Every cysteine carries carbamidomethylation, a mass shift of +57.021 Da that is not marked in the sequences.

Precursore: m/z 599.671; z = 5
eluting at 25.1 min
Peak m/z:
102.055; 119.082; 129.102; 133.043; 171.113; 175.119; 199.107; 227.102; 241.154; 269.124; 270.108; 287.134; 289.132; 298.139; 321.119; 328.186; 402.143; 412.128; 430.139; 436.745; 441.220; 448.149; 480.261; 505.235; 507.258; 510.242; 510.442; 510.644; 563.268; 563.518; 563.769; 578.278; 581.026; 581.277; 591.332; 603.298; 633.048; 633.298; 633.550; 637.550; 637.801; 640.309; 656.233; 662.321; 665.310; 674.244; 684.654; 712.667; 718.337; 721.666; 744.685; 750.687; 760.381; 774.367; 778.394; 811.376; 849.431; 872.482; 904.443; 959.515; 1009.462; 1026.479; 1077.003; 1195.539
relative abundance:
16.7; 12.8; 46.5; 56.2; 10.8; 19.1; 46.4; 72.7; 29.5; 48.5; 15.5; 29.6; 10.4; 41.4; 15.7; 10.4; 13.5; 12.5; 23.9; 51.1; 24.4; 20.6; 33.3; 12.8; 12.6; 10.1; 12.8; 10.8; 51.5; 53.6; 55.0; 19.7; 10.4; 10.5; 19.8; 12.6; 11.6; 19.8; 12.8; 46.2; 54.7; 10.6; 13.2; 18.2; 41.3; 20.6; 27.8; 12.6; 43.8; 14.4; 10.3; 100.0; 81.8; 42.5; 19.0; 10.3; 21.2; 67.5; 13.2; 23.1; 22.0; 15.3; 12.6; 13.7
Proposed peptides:
  EGTCPEAPTDECKPVKWCALSHHER: firm
Elemental formula: C125H192N38O42S3 | Explained intensity: 54% | Bond coverage: 16 of 24 | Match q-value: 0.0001 | Taxon: Homo sapiens | Neutral mass: 2993.319 Da | Order not shown by the fragments: E1-C4, P5-E6, D10-E11, C12-K13, P14-V15, H23-E24
Peaks accounted for: a1 at 102.055, imm. C(cam) at 133.043, int. PT-CO at 171.113, y1 at 175.119, int. PT at 199.107, int. PE at 227.102, b3-H2O at 270.108, y2-NH3 at 287.134, int. CK at 289.132, int. PEA at 298.139, b4-H2O at 430.139, y3 at 441.220, b4 at 448.149, y8++ at 505.235, y12+++ at 507.258, y4 at 578.278, y14+++ at 603.298, b6-H2O at 656.233, y10++ at 662.321, y5 at 665.310, b6 at 674.244, y16+++ at 684.654, y17+++ at 718.337, y18+++ at 750.687, y12++ at 760.381, y19+++ at 774.367, y6 at 778.394, y7 at 849.431, y14++ at 904.443, y8 at 1009.462, y16++ at 1026.479, y17++ at 1077.003, y9 at 1195.539

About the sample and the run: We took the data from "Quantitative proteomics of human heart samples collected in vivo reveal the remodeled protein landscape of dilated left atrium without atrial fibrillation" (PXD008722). The biological source of the sample is Homo sapiens. Sample conditions: material: right atrium biopsy; clinical group: mitral valve regurgitation; fraction: 4. Digestion: trypsin. Instrument and fragmentation method: Q Exactive, HCD.